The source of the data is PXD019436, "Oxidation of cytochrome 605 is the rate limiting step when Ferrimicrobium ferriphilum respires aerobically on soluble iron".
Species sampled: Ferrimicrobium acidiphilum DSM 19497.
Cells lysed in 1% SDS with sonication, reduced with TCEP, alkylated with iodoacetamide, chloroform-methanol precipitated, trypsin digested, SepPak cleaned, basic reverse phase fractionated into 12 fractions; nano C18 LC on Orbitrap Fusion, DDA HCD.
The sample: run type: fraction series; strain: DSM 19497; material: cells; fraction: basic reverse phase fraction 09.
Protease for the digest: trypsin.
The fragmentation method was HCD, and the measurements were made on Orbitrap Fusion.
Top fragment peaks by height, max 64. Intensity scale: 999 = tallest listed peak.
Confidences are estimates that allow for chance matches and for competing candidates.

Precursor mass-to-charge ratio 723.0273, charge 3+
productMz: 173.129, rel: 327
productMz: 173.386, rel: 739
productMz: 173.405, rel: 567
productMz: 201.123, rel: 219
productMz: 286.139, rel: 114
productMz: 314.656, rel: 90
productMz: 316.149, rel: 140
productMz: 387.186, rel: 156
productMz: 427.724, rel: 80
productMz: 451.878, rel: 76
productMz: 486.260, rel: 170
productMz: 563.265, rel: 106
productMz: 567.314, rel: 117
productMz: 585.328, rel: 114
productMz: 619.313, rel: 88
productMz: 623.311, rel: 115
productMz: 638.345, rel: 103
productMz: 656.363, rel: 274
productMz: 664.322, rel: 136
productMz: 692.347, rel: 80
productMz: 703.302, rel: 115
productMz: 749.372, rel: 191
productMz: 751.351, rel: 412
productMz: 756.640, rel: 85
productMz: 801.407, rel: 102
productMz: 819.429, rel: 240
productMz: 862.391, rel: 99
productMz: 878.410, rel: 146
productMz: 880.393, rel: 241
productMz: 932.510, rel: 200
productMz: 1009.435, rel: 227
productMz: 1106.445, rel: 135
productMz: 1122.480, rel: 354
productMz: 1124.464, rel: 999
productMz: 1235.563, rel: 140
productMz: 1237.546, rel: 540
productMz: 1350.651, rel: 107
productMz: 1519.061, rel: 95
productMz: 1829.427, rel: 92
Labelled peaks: 1122.480: y10, 173.129: a2, 656.363: b7, 819.429: b8, 201.123: b2, 932.510: b9, 749.372: y7, 486.260: b5, 387.186: b4, 878.410: y8, 1235.563: y11, 316.149: b3, 567.314: b6-H2O, 286.139: internal DAV, 585.328: b6, 638.345: b7-H2O, 801.407: b8-H2O, 692.347: y6
Best match: SLDAVVAYLIDEEGTESEVK [99%]
Modified residues: none
Matched intensity: 38%
Bond coverage: 12 of 19
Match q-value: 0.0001
Source protein: Type I restriction enzyme EcoKI subunit R (FEAC_25670, A0A0D8FR45)
Position in protein: 783-802
Observed mass: 2166.060 Da